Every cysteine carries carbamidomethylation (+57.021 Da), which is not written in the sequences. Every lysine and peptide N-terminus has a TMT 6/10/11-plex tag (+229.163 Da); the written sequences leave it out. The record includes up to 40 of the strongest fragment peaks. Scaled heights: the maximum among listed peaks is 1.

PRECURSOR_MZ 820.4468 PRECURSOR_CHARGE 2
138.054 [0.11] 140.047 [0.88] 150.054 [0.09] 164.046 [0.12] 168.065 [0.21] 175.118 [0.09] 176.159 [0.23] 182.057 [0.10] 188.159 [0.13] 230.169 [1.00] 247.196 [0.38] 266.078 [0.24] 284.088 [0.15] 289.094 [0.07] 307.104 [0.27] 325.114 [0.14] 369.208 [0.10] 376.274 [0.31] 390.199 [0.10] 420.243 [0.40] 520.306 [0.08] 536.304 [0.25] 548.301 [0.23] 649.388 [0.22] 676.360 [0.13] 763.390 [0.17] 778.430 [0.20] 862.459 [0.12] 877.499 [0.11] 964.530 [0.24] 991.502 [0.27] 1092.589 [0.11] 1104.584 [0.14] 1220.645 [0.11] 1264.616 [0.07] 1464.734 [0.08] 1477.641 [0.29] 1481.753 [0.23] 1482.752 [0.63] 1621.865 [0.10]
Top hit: W[+3.9949]QQSVELCK, very likely, 90%
Mods: oxidation to kynurenine on W1
Molecular formula: C66[13C]8H120N16[15N]2O21S
Calculated monoisotopic mass: 1638.8805 Da
Mass error: -0.9 ppm
Bonds covered: 8 of 8
Protein: Clathrin heavy chain (NEMVEDRAFT_v1g163153, A7RVC0)
Protein's organism: Nematostella vectensis
Neutral mass: 1638.879 Da
Order not fixed by the main ion series: none
Marked peaks: cleaved tag at 230.169; y(1) at 376.274; b(1) at 420.243; a(2) at 520.306; y(2) at 536.304; b(2) at 548.301; y(3) at 649.388; b(3) at 676.360; b(4) at 763.390; y(4) at 778.430; b(5) at 862.459; y(5) at 877.499; y(6) at 964.530; b(6) at 991.502; y(7) at 1092.589; b(7) at 1104.584; y(8) at 1220.645; b(8) at 1264.616

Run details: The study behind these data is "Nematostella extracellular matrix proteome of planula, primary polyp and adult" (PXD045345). The sample was prepared from Nematostella vectensis. Conditions of this sample: material: decellularized mesoglea (extracellular matrix). Enzyme used for proteolysis: trypsin. MS/MS acquired on Q Exactive.